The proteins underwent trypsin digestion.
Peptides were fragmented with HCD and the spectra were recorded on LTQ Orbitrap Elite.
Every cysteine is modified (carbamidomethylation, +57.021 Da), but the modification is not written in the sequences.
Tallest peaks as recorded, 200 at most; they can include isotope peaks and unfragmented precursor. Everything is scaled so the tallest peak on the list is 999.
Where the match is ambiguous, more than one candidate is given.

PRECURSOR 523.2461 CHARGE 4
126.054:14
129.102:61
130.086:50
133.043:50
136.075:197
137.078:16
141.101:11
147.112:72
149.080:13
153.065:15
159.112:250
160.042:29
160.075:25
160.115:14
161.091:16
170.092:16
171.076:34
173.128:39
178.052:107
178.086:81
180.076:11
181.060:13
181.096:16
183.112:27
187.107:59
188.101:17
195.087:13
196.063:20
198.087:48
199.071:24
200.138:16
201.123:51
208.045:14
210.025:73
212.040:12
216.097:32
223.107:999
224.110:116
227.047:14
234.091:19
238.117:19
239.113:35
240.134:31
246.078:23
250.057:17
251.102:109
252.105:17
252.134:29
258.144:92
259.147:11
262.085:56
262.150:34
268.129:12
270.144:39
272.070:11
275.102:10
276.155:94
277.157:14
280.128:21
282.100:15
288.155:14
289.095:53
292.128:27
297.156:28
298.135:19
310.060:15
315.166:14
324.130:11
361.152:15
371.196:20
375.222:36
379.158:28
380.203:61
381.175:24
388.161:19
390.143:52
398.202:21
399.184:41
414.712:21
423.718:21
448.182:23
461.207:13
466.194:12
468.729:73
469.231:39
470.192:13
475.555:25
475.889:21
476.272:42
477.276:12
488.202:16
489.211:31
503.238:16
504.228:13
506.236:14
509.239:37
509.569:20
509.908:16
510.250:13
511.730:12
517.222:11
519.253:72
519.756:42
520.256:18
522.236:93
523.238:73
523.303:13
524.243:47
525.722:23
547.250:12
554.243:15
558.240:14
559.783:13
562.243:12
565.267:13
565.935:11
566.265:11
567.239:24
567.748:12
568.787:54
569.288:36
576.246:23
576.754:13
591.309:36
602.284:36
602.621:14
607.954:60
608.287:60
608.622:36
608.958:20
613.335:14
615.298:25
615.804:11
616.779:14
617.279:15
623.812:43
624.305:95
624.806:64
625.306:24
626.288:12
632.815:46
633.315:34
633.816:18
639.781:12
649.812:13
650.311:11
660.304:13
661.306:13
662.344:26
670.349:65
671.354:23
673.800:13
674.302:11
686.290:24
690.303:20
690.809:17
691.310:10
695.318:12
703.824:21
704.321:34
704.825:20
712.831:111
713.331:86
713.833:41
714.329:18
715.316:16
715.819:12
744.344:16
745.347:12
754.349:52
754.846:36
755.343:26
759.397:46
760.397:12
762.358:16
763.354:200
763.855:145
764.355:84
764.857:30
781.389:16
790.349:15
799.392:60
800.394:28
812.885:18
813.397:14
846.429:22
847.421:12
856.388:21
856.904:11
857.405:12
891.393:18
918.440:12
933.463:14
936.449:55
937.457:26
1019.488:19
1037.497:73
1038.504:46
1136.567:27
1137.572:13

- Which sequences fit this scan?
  {"SYQSVTCQVTHEGHTVEK": "99%"}

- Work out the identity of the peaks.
  y1-18 129.102, y1-17 130.086, imm(C(cam)) 133.043, imm(Y) 136.075, imm(Y) 13C 137.078, y1 147.112, SV-28 internal 159.112, SV-28 internal 13C 160.115, VT-28 internal 173.128, VT-18 internal 183.112, SV internal 187.107, QS-28 internal 188.101, GH internal 195.087, QS-18 internal 198.087, VT internal 201.123, QS internal 216.097, a2 223.107, a2 13C 224.110, TC-28 internal 234.091, TH internal 239.113, b2 251.102, b2 13C 252.105, y2-18 258.144, y2-18 13C 259.147, TC internal 262.085, SVT-18 internal 270.144, y2 276.155, y2 13C 277.157, SVT internal 288.155, CQ internal 289.095, YQ internal 292.128, QSV-18 internal 297.156, QSV internal 315.166, HEG internal 324.130, b3-18 361.152, y3 375.222, b3 379.158, CQV internal 388.161, TCQ internal 390.143, b4-18 448.182, b4 466.194, y8(2+) 468.729, y8(2+) 13C 469.231, y12(3+) 475.555, y12(3+) 13C 475.889, y4 476.272, y4 13C 477.276, VTCQ internal 489.211, y13(3+) 509.239, y13(3+) 13C 509.569, y13(3+) 13C2 509.908, y9-18(2+) 510.250, y9(2+) 519.253, y9(2+) 13C 519.756, y9(2+) 13C2 520.256, b5-18 547.250, y10-18(2+) 559.783, y10(2+) 568.787, y10(2+) 13C 569.288, y11-18(2+) 623.812, y11-17(2+) 624.305, y11-17(2+) 13C 624.806, y11-17(2+) 13C2 625.306, y11(2+) 632.815, y11(2+) 13C 633.315, y11(2+) 13C2 633.816, y6 670.349, y6 13C 671.354, y12-18(2+) 703.824, y12-17(2+) 704.321, y12-17(2+) 13C 704.825, y12(2+) 712.831, y12(2+) 13C 713.331, y12(2+) 13C2 713.833, y12(2+) 13C3 714.329, y13-18(2+) 754.349, y13-18(2+) 13C 754.846, y13-18(2+) 13C2 755.343, y13(2+) 763.354, y13(2+) 13C 763.855, y13(2+) 13C2 764.355, y13(2+) 13C3 764.857, y7 799.392, y7 13C 800.394, y14(2+) 812.885, y8-18 918.440, y8 936.449, y8 13C 937.457, y9-18 1019.488, y9 1037.497, y9 13C 1038.504, y10 1136.567, y10 13C 1137.572